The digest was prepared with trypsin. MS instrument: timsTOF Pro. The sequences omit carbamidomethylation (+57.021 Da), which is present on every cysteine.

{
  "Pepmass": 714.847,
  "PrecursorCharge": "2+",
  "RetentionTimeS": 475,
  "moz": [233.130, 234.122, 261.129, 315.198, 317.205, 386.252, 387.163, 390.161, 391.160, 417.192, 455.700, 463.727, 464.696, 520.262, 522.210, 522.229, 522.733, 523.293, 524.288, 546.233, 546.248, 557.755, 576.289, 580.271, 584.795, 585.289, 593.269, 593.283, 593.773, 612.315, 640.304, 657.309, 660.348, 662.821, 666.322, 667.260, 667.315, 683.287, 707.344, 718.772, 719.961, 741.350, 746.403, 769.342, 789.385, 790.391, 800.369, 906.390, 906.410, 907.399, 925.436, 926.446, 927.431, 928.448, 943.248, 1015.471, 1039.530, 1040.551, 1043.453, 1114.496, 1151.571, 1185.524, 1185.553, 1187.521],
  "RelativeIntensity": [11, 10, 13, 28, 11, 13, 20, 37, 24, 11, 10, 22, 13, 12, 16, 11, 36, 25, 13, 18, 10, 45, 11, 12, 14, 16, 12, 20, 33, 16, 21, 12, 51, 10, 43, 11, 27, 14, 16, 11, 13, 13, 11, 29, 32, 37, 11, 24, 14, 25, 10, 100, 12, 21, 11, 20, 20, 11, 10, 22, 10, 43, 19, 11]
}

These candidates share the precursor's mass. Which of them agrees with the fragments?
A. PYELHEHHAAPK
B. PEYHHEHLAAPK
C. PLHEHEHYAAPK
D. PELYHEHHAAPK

A, PYELHEHHAAPK. Matches (b and y ions) = 18 for A, 10 for B, 8 for C and 16 for D.

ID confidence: 99%
Fragment ions:
315.20,y3+
523.29,y5+
660.35,y6+
789.39,y7+
926.45,y8+
463.73,y8++
1039.53,y9+
520.26,y9++
584.80,y10++
666.32,y11++
390.16,b3+
640.30,b5+
769.34,b6+
906.41,b7+
1043.45,b8+
522.23,b8++
1114.50,b9+
557.76,b9++
1185.52,b10+
593.27,b10++
657.31,y11-H2O++
233.13,a2+
741.35,a6+
417.19,internal HHAA